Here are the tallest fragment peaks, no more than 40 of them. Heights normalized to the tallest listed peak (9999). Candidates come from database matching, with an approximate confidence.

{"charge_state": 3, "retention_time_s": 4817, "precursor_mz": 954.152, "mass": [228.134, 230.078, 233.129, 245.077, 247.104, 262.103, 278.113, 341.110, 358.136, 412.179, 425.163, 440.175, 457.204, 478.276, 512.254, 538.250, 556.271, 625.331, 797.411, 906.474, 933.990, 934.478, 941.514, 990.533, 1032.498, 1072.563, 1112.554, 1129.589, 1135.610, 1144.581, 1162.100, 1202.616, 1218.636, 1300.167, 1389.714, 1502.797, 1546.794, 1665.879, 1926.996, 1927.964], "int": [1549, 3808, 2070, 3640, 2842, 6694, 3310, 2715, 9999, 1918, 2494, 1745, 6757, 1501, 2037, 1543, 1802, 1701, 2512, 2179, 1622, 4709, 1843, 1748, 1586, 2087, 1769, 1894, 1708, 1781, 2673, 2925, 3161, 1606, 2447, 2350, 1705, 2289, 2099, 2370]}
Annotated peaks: 228.134 = QV internal, 230.078 = b2, 245.077 = y2-NH3, 262.103 = y2, 278.113 = YN internal, 341.110 = b3-NH3, 358.136 = b3, 425.163 = y3, 440.175 = b4-NH3, 457.204 = b4, 478.276 = VQLH internal, 512.254 = PEWV internal, 538.250 = y4, 556.271 = b5, 625.331 = PEWVL internal, 797.411 = b7, 906.474 = b16++, 934.478 = b8, 1112.554 = b19++, 1144.581 = y19-NH3++, 1162.100 = b20++, 1202.616 = y20++, 1218.636 = b21++, 1300.167 = b22++, 1546.794 = b14
Likeliest peptide: DNQVVQLHPSTVLDHKPEWVLYNE
Est. probability: 0.99
Competing matches: nothing close
Formula: C129H194N34O40 | Calculated mass: 2859.4192 Da | Matched intensity: 71% | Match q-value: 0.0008 | Protein: ATP-dependent RNA helicase DHX15 (DHX15, O43143) | Protein positions: 715-738 | Organism: Homo sapiens | Measured neutral mass: 2859.434 Da | Order not shown by the fragments: D1-N2, Q6-L7, P9-D14, H15-K16, P17-W19, N23-E24

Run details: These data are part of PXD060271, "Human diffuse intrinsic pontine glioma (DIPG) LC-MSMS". The specimen is from Homo sapiens. Experimental condition: material: cells; extract: anti-Flag immunoprecipitation. The proteins were cleaved with trypsin. Spectra were recorded on Q Exactive HF using HCD fragmentation.